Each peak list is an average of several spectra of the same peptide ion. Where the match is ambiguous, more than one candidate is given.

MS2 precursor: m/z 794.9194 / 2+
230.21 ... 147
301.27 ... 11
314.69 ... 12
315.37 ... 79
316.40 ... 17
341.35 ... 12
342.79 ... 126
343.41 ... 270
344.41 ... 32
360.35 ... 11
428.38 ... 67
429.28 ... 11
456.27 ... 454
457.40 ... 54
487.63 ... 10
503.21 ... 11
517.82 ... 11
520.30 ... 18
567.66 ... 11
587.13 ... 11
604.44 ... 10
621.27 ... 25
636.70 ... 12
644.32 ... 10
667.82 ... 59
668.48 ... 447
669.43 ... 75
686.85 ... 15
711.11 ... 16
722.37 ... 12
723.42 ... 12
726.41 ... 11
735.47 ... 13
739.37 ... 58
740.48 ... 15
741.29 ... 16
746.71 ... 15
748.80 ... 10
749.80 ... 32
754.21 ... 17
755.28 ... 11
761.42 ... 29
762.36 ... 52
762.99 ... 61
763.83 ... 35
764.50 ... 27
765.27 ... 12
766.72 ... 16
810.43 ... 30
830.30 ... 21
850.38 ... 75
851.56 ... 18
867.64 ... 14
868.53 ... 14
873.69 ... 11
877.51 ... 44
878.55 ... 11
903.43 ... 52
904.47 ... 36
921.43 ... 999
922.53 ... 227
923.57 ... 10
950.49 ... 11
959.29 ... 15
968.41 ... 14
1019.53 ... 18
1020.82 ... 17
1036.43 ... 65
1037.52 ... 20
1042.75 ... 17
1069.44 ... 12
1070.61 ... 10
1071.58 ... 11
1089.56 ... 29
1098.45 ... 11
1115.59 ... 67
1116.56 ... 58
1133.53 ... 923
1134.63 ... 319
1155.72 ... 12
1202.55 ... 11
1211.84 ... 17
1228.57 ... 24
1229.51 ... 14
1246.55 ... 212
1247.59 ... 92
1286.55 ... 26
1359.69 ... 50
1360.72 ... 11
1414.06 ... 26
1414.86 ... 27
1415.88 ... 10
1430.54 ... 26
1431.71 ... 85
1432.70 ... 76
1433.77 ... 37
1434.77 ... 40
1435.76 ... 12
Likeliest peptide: (tmt)-LLPDAAGTTC(cam)GQR, very strong, 99%
PTMs: a TMT 6/10/11-plex tag on the N-terminus and carbamidomethylation on C10 | Formula: C63[13C]4H114N19[15N]O22S | Protein: Sucrose synthase 1 (SH-1, P04712) | Protein positions: 335-347 | Taxon: Zea mays | Order taken from the database: G7-T8, T9-G11
Matched peaks:
| m/z | ion |
|---|---|
| 315.37 | a1 |
| 343.41 | b1 |
| 428.38 | a2 |
| 456.27 | b2 |
| 457.40 | b2 isotope |
| 621.27 | y5 |
| 668.48 | b4 |
| 669.43 | b4 isotope |
| 739.37 | b5 |
| 740.48 | b5 isotope |
| 761.42 | y7-18 |
| 762.36 | y7-17 |
| 810.43 | b6 |
| 850.38 | y8 |
| 851.56 | y8 isotope |
| 903.43 | y9-18 |
| 921.43 | y9 |
| 922.53 | y9 isotope |
| 1036.43 | y10 |
| 1037.52 | y10 isotope |
| 1115.59 | y11-18 |
| 1133.53 | y11 |
| 1134.63 | y11 isotope |
| 1228.57 | y12-18 |
| 1246.55 | y12 |
| 1247.59 | y12 isotope |
| 1286.55 | b11 |
| 1414.86 | b12 |
| 1415.88 | b12 isotope |

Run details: organism=Zea mays. Fragmentation technique: CID. Expect fragment mass errors of up to 0.5 m/z.